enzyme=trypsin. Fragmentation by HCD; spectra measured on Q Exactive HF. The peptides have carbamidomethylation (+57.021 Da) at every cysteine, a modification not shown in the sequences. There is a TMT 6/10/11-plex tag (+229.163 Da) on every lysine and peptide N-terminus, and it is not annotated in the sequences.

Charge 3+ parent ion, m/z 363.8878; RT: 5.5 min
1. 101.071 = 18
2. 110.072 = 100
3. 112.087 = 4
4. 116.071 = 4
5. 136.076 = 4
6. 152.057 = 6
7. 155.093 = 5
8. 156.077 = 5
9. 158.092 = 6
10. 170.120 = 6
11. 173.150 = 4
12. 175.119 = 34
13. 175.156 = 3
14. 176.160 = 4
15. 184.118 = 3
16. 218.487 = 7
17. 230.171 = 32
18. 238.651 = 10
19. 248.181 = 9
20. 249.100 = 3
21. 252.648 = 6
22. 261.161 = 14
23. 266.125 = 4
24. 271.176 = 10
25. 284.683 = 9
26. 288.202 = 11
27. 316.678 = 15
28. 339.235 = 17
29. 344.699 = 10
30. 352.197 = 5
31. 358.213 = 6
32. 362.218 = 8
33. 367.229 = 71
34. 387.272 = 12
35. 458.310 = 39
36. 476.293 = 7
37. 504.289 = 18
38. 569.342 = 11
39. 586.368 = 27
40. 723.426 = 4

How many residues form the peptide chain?
Residues: 7.

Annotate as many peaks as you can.
175.12 y1 | 288.20 y2 | 387.27 y3 | 458.31 y4 | 586.37 y5 | 723.43 y6 | 362.22 y6^2+ | 367.23 b1 | 184.12 b1^2+ | 504.29 b2 | 252.65 b2^2+ | 316.68 b3^2+ | 352.20 b4^2+ | 158.09 y1-NH3 | 271.18 y2-NH3 | 569.34 y5-NH3 | 339.24 a1 | 476.29 a2 | 358.21 precursor-NH3^3+ | 266.13 HQ internal | 101.07 imm(Q) | 110.07 imm(H) | 112.09 imm(R-NH3) | 230.17 whole tag

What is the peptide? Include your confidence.
HHQAVLR, 0.99

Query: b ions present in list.
b1, b2, b3 and b4.

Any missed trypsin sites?
None were missed.

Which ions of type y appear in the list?
y1, y2, y3, y4, y5 and y6.